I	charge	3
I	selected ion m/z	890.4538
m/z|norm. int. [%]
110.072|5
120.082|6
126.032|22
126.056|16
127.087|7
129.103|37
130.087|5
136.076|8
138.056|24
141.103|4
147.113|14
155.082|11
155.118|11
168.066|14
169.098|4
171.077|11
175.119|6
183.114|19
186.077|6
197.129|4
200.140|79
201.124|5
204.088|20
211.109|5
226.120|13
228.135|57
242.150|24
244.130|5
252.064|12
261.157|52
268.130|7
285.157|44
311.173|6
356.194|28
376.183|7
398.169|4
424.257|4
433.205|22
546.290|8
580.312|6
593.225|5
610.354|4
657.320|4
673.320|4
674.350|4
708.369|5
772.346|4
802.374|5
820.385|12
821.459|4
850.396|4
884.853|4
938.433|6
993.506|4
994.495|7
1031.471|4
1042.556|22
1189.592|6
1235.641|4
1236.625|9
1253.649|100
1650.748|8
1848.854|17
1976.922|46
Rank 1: NLGALQFTNDDKVPNGPTLQIGN(+0.98)NK
Confidence in the match: high, 85%
Alternative assignments: none close
Mass error: -2.3 ppm
Share of listed intensity explained: 62%
Bonds covered: 11 of 24
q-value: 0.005
Annotated peaks: y1+ = 147.113; y2+ = 261.157; y3+ = 376.183; y4+ = 433.205; y5+ = 546.290; y6+ = 674.350; y10+ = 1042.556; y12+ = 1253.649; b2+ = 228.135; b3+ = 285.157; b4+ = 356.194; y1-H2O+ = 129.103; y1-NH3+ = 130.087; y2-NH3+ = 244.130; y6-NH3+ = 657.320; y12-H2O+ = 1235.641; y12-NH3+ = 1236.625; b2-NH3+ = 211.109; b3-NH3+ = 268.130; b6-NH3+ = 580.312; a2+ = 200.140; internal-GP-CO = 127.087; internal-GP = 155.082; internal-VP = 197.129; internal-LQ = 242.150; internal-VPN = 311.173; internal-PTLQIG = 610.354; immonium F = 120.082

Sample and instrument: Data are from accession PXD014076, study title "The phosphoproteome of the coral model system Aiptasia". Organism(s): Exaiptasia diaphana. Experimental condition: material: whole anemones; extract: TiO2 phosphopeptide enrichment after high pH fractionation. The proteins were cleaved with trypsin. Fragment peaks have been charge-reduced to 1+ wherever their charge could be determined.